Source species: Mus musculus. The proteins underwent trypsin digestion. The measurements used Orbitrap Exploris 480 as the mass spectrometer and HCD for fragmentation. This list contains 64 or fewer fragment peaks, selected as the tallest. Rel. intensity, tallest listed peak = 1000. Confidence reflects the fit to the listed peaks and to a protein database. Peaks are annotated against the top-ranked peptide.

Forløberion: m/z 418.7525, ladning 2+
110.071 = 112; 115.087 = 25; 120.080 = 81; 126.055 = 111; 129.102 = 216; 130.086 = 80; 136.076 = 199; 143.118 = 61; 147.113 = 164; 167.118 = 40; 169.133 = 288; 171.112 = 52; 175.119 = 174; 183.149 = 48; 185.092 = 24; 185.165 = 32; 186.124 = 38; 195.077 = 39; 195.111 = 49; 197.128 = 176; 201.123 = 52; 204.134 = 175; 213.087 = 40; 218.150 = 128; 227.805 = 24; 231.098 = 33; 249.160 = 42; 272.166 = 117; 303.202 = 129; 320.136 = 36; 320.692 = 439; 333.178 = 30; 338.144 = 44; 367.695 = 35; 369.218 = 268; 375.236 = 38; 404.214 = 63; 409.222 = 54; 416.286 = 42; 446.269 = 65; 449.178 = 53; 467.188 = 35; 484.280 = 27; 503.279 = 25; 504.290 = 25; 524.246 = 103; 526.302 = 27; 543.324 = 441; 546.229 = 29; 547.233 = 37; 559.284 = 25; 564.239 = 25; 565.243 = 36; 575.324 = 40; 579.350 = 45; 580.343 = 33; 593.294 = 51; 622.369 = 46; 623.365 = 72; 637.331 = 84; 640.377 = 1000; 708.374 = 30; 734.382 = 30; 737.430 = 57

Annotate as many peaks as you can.
175.119 = y_1 | 375.236 = y_3 | 446.269 = y_4 | 543.324 = y_5 | 272.166 = y_5 2+ | 640.377 = y_6 | 320.692 = y_6 2+ | 737.430 = y_7 | 369.218 = y_7 2+ | 197.128 = b_2 | 526.302 = y_5-NH3 | 622.369 = y_6-H2O | 169.133 = a_2 | 167.118 = internal PP-CO | 195.111 = internal PP | 201.123 = internal LS

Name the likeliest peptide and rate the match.
1. VPPPALSR [99%]
Likely also present: EAHEPLAVADAK, charge 3, m/z 417.55; its peaks: 147.113 = y_1 | 218.150 = y_2 | 333.178 = y_3 | 338.144 = b_3 | 404.214 = y_4 | 467.188 = b_4 | 503.279 = y_5 | 564.239 = b_5